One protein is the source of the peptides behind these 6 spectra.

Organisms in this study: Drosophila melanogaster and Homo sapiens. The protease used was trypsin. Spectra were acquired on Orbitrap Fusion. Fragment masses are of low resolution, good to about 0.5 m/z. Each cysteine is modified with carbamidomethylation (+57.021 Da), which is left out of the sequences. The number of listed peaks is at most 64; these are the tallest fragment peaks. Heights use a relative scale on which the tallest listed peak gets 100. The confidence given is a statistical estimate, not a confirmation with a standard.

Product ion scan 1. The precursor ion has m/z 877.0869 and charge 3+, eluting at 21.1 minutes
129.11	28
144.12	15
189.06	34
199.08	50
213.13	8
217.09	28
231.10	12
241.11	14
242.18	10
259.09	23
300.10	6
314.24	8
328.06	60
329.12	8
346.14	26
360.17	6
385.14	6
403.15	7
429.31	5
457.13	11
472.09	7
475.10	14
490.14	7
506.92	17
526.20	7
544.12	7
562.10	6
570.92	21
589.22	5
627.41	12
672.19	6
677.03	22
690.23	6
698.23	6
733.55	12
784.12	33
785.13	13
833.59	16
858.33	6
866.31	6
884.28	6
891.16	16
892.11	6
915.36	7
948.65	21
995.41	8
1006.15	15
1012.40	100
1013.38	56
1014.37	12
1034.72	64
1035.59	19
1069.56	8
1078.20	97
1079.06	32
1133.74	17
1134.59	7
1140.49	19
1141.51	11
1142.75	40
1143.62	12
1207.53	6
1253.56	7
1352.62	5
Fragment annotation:
* 129.11 = y1-H2O
* 189.06 = a2
* 199.08 = b2-H2O
* 217.09 = b2
* 328.06 = b3-H2O
* 346.14 = b3
* 385.14 = y3-H2O
* 403.15 = y3
* 457.13 = b4-H2O
* 475.10 = b4
* 506.92 = y9(2+)
* 544.12 = b5-H2O
* 562.10 = b5
* 570.92 = y10(2+)
* 627.41 = y11(2+)
* 677.03 = y12(2+)
* 690.23 = y19(3+)
* 733.55 = y13(2+)
* 784.12 = y14(2+)
* 833.59 = y15(2+)
* 858.33 = y7
* 891.16 = y16(2+)
* 915.36 = y8
* 948.65 = y17(2+)
* 995.41 = y9-NH3
* 1006.15 = y18(2+)
* 1012.40 = y9
* 1013.38 = y9 M+1
* 1034.72 = y19(2+)
* 1078.20 = y20(2+)
* 1133.74 = y21-H2O(2+)
* 1140.49 = y10
* 1141.51 = y10 M+1
* 1142.75 = y21(2+)
* 1207.53 = y22(2+)
* 1253.56 = y11
* 1352.62 = y12
Matches:
1. DTEESGDDDVTIVLKPGPQTEQQK | confident, 99%

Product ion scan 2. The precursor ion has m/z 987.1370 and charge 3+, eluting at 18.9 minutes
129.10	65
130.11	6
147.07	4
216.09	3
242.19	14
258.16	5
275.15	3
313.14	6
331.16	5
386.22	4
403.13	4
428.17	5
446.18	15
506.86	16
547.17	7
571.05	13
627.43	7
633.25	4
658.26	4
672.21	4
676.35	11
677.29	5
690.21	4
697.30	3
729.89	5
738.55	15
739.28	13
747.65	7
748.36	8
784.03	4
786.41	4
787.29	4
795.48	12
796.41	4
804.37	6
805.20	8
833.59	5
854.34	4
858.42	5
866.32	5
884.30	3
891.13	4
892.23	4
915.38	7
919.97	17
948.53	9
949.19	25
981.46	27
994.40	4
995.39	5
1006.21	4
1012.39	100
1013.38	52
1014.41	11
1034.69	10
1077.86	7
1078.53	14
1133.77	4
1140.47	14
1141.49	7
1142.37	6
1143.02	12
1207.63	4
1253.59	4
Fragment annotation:
* 147.07 = y1
* 275.15 = y2
* 313.14 = b3-H2O
* 331.16 = b3
* 403.13 = y3
* 428.17 = b4-H2O
* 446.18 = b4
* 506.86 = y9(2+)
* 547.17 = b5
* 571.05 = y10(2+)
* 627.43 = y11(2+)
* 633.25 = y5
* 658.26 = b6-H2O
* 697.30 = b13(2+)
* 738.55 = b14-H2O(2+)
* 747.65 = b14(2+)
* 784.03 = y14(2+)
* 787.29 = b7-H2O
* 795.48 = b15-H2O(2+)
* 804.37 = b15(2+)
* 805.20 = b7
* 833.59 = y15(2+)
* 858.42 = y7
* 891.13 = y16(2+)
* 915.38 = y8
* 919.97 = y25(3+)
* 948.53 = y17(2+)
* 949.19 = b9
* 994.40 = y9-H2O
* 995.39 = y9-NH3
* 1012.39 = y9
* 1013.38 = y9 M+1
* 1034.69 = y19(2+)
* 1078.53 = y20(2+)
* 1140.47 = y10
* 1141.49 = y10 M+1
* 1143.02 = y21(2+)
* 1253.59 = y11
Matches:
1. DSKDTEESGDDDVTIVLKPGPQTEQQK | confident, 99%

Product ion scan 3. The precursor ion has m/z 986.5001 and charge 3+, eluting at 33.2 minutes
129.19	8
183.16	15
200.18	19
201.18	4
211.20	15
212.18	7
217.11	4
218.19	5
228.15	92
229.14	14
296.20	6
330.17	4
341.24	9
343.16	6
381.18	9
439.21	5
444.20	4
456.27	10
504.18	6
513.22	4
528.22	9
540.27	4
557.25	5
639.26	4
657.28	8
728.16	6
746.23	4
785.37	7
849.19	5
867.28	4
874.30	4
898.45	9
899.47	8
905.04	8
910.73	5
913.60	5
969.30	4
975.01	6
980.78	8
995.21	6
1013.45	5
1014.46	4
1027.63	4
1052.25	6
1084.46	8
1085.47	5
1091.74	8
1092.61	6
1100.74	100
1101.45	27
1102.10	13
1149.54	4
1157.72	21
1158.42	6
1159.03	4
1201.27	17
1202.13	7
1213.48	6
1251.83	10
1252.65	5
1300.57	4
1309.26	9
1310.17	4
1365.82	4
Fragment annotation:
* 200.18 = a2 or y2-H2O
* 218.19 = y2
* 228.15 = b2
* 341.24 = b3
* 381.18 = y3
* 439.21 = b4-NH3
* 456.27 = b4
* 528.22 = y4
* 540.27 = b5-NH3
* 557.25 = b5
* 639.26 = y5-H2O
* 657.28 = y5
* 785.37 = y6
* 849.19 = y14(2+)
* 898.45 = y7
* 913.60 = y15(2+)
* 969.30 = b9
* 995.21 = y16(2+)
* 1013.45 = y8
* 1014.46 = y8 M+1
* 1052.25 = y17(2+)
* 1084.46 = y9
* 1085.47 = y9 M+1
* 1091.74 = y18-H2O(2+)
* 1100.74 = y18(2+)
* 1157.72 = y19(2+)
* 1201.27 = y20(2+)
* 1213.48 = y10
* 1251.83 = y21(2+)
* 1309.26 = y22(2+)
* 1365.82 = y23(2+)
Matches:
1. LNLDTSNPNYELEKLEADIKEFYAK | confident, 99%

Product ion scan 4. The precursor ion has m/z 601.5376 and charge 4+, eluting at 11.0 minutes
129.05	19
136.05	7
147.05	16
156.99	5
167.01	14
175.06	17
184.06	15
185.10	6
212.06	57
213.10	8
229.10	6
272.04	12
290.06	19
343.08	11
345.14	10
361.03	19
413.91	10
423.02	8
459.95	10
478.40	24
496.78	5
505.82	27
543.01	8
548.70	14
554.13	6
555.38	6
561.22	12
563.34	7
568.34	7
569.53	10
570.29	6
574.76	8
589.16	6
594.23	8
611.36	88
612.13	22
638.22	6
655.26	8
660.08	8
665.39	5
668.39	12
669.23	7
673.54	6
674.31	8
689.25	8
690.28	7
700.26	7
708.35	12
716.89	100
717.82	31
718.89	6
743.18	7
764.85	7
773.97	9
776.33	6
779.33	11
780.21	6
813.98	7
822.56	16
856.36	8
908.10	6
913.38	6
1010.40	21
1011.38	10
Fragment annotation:
* 147.05 = a2
* 175.06 = y1
* 272.04 = b3-H2O
* 290.06 = b3
* 343.08 = b4-H2O
* 345.14 = y3
* 361.03 = b4
* 413.91 = y7(2+)
* 478.40 = y13(3+)
* 505.82 = y9(2+)
* 548.70 = y15(3+)
* 561.22 = y5
* 589.16 = b6
* 611.36 = y11(2+)
* 668.39 = y12(2+)
* 689.25 = y6
* 716.89 = y13(2+)
* 743.18 = b8-NH3
* 764.85 = y14-H2O(2+)
* 773.97 = y14(2+)
* 822.56 = y15(2+)
* 908.10 = y17(2+)
* 913.38 = y8
* 1010.40 = y9
* 1011.38 = y9 M+1
Matches:
1. SSDAVEGNPNPNPNPSHKSELGR | confident, 99%

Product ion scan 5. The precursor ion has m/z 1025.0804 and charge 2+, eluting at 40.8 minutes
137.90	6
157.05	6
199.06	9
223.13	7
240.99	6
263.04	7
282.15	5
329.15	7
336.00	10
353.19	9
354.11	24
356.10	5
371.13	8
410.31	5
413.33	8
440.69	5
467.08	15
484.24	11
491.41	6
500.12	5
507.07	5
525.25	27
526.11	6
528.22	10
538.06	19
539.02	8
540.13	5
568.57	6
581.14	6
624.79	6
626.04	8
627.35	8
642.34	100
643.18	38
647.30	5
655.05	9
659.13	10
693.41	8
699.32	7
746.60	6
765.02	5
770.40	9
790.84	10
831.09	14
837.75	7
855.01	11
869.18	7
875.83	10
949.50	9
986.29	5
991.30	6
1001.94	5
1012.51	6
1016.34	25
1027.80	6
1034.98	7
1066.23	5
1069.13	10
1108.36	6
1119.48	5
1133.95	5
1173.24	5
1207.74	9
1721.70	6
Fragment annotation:
* 157.05 = y1-H2O
* 223.13 = b2-H2O
* 240.99 = b2
* 329.15 = y3
* 336.00 = b3-H2O
* 354.11 = b3
* 467.08 = b4
* 525.25 = y5
* 526.11 = y5 M+1
* 538.06 = b5
* 539.02 = b5 M+1
* 642.34 = y12(2+)
* 1012.51 = y9
Matches:
1. (+42.01)-PTLIALDASLSMLRPVPGR | confident, 99%

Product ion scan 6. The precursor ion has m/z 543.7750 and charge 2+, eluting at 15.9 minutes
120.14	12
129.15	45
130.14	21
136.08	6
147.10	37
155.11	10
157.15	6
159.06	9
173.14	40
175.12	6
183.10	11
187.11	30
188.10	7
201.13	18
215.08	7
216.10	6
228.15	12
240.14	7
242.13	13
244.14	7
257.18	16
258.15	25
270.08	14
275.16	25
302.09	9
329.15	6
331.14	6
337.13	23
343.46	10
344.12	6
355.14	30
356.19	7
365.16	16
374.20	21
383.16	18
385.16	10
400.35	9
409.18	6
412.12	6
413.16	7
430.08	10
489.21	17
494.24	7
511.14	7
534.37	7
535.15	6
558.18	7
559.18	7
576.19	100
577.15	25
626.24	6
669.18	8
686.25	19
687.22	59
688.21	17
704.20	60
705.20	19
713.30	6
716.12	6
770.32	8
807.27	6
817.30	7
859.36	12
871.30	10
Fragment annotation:
* 129.15 = y1-H2O
* 147.10 = y1
* 155.11 = a2
* 183.10 = b2
* 242.13 = a3
* 257.18 = y2-H2O
* 258.15 = y2-NH3
* 270.08 = b3
* 275.16 = y2
* 355.14 = a4
* 365.16 = b4-H2O
* 374.20 = y3
* 383.16 = b4
* 409.18 = y7(2+)
* 489.21 = y4
* 494.24 = b5-NH3
* 511.14 = b5
* 558.18 = y5-H2O
* 559.18 = y5-NH3
* 576.19 = y5
* 577.15 = y5 M+1
* 704.20 = y6
* 705.20 = y6 M+1
* 713.30 = b7
Matches:
1. (-17.03)-QASLQSDVQK | confident, 99%

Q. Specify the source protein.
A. Integrator complex subunit 14 (IntS14, Q9VPY0, Drosophila melanogaster).

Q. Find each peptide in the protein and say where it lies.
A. PTLIALDASLSMLRPVPGR (2-20), SSDAVEGNPNPNPNPSHKSELGR (191-213), LNLDTSNPNYELEKLEADIKEFYAK (325-349), DSKDTEESGDDDVTIVLKPGPQTEQQK (350-376), DTEESGDDDVTIVLKPGPQTEQQK (353-376), QASLQSDVQK (472-481).

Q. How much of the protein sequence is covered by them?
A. That is 104 of 587 residues, so 18%.